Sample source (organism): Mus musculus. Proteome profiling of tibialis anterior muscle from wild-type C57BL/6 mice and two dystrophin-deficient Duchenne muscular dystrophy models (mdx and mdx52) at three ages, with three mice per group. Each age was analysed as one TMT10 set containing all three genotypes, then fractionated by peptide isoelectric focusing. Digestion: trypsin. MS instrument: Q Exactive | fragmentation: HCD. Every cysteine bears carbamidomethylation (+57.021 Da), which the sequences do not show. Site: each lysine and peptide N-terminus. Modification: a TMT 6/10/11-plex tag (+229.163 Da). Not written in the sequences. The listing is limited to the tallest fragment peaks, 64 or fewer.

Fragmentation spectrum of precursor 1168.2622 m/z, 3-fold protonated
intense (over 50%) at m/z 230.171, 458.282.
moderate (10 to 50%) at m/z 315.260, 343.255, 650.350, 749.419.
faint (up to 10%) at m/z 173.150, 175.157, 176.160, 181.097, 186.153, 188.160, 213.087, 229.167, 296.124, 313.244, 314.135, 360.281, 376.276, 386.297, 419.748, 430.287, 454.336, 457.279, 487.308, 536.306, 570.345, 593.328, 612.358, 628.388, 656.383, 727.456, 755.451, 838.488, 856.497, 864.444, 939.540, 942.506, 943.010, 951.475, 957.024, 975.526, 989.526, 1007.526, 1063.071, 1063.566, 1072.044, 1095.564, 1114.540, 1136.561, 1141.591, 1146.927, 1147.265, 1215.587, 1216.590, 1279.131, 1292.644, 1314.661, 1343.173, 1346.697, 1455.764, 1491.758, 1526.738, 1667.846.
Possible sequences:
1. IDPTVTM(ox)MQVEEKPDVTYSDVGGCK (prob. 0.50)
2. IDPTVTMM(ox)QVEEKPDVTYSDVGGCK (prob. 0.45)
The doubt is over which residue is modified.
Taxon: Mus musculus
Measured neutral mass: 3501.765 Da
Annotated peaks under the best match: 213.087 [internal DP] | 230.171 [intact tag] | 296.124 [internal DPT-H2O] | 314.135 [internal DPT] | 315.260 [a_1] | 343.255 [b_1] | 376.276 [y_1] | 430.287 [a_2] | 458.282 [b_2] | 487.308 [internal EK] | 536.306 [y_2] | 570.345 [internal KPD] | 593.328 [y_3] | 628.388 [a_4] | 650.350 [y_4] | 656.383 [b_4] | 727.456 [a_5] | 749.419 [y_5] | 755.451 [b_5] | 838.488 [b_6-H2O] | 856.497 [b_6] | 864.444 [y_6] | 939.540 [b_7-CH4SO] | 942.506 [y_13++] | 943.010 [y_13++ M+1] | 951.475 [y_7] | 1114.540 [y_8] | 1146.927 [p-CH4SO+++] | 1147.265 [p-CH4SO+++ M+1] | 1215.587 [y_9] | 1314.661 [y_10] | 1526.738 [y_12]